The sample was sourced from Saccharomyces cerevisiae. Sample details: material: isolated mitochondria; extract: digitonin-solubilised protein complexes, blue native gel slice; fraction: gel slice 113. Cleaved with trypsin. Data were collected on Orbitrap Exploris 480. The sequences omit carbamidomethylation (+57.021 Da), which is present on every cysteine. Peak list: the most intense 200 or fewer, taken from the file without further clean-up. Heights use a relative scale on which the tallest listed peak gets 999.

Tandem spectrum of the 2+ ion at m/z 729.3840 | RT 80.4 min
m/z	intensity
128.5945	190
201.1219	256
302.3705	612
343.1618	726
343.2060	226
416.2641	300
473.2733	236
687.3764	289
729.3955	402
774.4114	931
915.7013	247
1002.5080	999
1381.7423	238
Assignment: IDNIDISGVDLQR, probability 90%
Bond coverage: 5 of 12
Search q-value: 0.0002
Protein match: ATP-dependent bile acid permease (YBT1, P32386)
Residues: 1441-1453
Observed mass: 1456.753 Da
Fragment annotation:
201.1219  a2
343.1618  b3
416.2641  y3
687.3764  y6
774.4114  y7
1002.5080  y9